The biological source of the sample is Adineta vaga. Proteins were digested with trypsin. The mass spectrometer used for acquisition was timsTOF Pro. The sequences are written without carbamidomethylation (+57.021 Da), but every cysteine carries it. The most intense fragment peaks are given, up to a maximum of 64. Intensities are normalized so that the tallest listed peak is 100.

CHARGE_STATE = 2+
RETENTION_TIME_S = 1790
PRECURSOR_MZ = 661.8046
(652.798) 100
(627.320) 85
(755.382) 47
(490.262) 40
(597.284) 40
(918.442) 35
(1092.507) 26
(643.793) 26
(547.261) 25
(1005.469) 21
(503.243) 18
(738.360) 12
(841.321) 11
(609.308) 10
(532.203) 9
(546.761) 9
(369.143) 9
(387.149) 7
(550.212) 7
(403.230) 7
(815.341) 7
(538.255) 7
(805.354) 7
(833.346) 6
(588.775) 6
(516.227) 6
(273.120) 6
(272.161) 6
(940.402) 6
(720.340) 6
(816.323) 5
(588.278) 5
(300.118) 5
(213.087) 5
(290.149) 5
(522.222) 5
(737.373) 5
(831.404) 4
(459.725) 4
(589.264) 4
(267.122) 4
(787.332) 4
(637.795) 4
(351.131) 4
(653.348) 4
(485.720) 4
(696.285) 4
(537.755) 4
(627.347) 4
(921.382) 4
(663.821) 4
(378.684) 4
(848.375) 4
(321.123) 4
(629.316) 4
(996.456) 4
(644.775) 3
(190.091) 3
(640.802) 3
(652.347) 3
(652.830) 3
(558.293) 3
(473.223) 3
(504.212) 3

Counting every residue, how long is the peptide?
11 amino acid residues.

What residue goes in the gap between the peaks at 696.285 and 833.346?
Subtraction gives 137.061, which matches the residue mass of histidine (H) (137.059).

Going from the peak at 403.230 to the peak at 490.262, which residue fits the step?
Here the gap is 87.032, a match for serine (S) with its residue mass of 87.032.

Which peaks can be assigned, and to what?
y2 at 290.149, y3 at 403.230, y4 at 490.262, y5 at 627.320, y6 at 755.382, y7 at 918.442, y7(2+) at 459.725, y8 at 1005.469, y8(2+) at 503.243, y9 at 1092.507, y9(2+) at 546.761, y10(2+) at 597.284, b6 at 696.285, b7 at 833.346, y2-NH3 at 273.120, y5-H2O at 609.308, y6-H2O at 737.373, y6-NH3 at 738.360, y9-H2O(2+) at 537.755, y10-H2O(2+) at 588.278, y10-NH3(2+) at 588.775, b2-H2O at 213.087, b3-H2O at 300.118, b4-H2O at 387.149, b5-H2O at 550.212, b7-H2O at 815.341, b7-NH3 at 816.323, a7 at 805.354, parent-H2O(2+) at 652.798

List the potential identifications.
ETSSYQHSLDR, 99%

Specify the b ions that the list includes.
b6 and b7.

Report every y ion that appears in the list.
y2, y3, y4, y5, y6, y7, y8, y9 and y10.